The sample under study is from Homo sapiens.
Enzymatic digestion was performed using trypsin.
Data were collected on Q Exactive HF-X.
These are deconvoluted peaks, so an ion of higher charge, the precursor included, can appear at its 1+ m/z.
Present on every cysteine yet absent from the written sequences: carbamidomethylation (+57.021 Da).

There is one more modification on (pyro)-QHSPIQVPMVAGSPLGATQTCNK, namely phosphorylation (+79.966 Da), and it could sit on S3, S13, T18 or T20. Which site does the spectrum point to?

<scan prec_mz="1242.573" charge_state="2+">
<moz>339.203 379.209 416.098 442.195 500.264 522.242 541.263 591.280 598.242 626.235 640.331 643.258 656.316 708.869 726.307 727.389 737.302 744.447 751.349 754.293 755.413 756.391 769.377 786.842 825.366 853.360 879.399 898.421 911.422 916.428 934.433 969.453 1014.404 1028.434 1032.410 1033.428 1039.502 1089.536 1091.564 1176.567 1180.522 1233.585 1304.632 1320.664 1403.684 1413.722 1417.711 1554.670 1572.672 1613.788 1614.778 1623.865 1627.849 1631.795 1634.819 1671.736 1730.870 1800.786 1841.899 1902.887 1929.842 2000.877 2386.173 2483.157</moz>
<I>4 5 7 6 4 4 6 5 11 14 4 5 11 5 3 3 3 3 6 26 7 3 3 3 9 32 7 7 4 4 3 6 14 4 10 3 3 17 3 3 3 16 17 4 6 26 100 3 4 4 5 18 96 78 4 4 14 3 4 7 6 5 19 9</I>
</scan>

The modification must be on S3, not on S13, to fit b_6 at 754.293, b_7 at 853.360 and y_16 at 1631.795. Modification at S3 explains b_6 at 754.293, b_7 at 853.360 and y_16 at 1631.795; modification at T18 does not. A fit to b_6 at 754.293, b_7 at 853.360 and y_16 at 1631.795 is obtained with S3 and not with T20. S3 is the modified position, so the peptide reads (pyro)-QHS(ph)PIQVPMVAGSPLGATQTCNK.

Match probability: 0.99
Ions assigned:
- y_4, 522.242
- y_6, 751.349
- y_8, 879.399
- y_10, 1089.536
- y_11, 1176.567
- y_12, 1233.585
- y_13, 1304.632
- y_14, 1403.684
- y_16, 1631.795
- y_17, 1730.870
- b_3, 416.098
- b_5, 626.235
- b_6, 754.293
- b_7, 853.360
- b_10, 1180.522
- y_16-18, 1613.788
- y_16-17, 1614.778
- y_18-17, 1841.899
- b_6-98, 656.316
- a_5, 598.242
- a_7, 825.366
- internal-PIQ, 339.203